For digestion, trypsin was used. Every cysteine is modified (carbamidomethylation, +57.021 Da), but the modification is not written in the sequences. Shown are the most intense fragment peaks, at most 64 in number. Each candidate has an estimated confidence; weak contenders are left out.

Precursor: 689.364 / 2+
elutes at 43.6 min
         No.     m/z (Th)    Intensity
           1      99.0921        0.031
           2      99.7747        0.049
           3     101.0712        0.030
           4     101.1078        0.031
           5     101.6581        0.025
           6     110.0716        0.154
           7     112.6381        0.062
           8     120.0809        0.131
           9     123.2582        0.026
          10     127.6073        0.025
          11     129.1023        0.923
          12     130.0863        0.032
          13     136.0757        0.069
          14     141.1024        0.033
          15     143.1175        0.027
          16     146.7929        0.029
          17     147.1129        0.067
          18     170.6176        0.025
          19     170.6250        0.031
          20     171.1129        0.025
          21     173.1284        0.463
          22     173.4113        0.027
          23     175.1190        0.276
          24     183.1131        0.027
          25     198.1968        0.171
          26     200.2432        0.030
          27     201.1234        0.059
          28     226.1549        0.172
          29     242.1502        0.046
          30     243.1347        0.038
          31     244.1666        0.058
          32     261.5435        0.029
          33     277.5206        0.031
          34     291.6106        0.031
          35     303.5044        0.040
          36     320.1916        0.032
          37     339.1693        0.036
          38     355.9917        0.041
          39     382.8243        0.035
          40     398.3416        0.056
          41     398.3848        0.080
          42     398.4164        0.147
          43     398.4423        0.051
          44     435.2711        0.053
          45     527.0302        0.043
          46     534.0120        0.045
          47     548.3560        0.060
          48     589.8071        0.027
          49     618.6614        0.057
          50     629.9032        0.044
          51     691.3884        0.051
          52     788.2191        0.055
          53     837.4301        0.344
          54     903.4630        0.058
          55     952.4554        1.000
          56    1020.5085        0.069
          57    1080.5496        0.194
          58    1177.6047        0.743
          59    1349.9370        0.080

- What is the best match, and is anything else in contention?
  SIPKDCELIFR (99%)

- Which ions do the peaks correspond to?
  {"imm(K)": 101.1078, "imm(F)": 120.0809, "a2": 173.1284, "y1": 175.1190, "b2-H2O": 183.1131, "b2": 201.1234, "int. PK": 226.1549, "int. EL": 243.1347, "y3": 435.2711, "y4": 548.3560, "y6": 837.4301, "y7": 952.4554, "y8": 1080.5496, "y9": 1177.6047}

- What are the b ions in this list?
  b2.